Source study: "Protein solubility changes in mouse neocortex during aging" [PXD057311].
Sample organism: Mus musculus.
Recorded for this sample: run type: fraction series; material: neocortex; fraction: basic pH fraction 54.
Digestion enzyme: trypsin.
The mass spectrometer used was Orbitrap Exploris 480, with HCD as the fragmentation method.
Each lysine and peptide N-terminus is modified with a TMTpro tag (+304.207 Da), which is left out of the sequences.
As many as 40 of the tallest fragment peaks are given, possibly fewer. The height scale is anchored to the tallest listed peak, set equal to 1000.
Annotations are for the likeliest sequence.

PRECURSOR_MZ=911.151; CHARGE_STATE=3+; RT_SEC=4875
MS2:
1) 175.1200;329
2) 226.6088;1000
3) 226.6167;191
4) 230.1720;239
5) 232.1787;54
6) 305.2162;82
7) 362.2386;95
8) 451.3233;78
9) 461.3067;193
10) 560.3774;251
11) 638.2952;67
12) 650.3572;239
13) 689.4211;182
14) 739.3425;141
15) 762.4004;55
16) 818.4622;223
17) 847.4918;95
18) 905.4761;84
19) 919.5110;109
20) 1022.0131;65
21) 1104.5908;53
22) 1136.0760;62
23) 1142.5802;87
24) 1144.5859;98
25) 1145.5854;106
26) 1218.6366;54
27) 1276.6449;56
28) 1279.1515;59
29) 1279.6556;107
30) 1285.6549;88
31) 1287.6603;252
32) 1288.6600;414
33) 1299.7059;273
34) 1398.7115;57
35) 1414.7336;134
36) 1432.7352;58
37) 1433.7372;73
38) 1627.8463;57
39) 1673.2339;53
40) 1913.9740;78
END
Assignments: [(175.1200, "y1 +R"), (638.2952, "y5"), (739.3425, "y6 +T"), (1299.7059, "y9 +AGK"), (650.3572, "y9++"), (1414.7336, "y10 +D"), (1627.8463, "y12 +NV"), (1913.9740, "y15 +TAN"), (1022.0131, "y16++ +E"), (1136.0760, "y18++ +VE"), (362.2386, "b1 +G"), (461.3067, "b2 +V"), (560.3774, "b3 +V"), (689.4211, "b4 +E"), (818.4622, "b5 +E"), (919.5110, "b6 +T"), (1104.5908, "b8 +AN"), (1218.6366, "b9 +N"), (1432.7352, "b11 +VD"), (1279.1515, "b19++"), (905.4761, "precursor-NH3+++"), (305.2162, "intact tag"), (1279.6556, "b19++ isotope"), (1433.7372, "b11 isotope")]
First choice: GVVEETANNVDAGKTSNFDR
How sure: confident, 99%
Matched intensity: 51%
Bond coverage: 13 of 19
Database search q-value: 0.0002
From protein: Bridge-like lipid transfer protein family member 1 (Bltp1, A2AAE1)
Order not fixed by the main ion series: A7-N8, A12-K14, S16-D19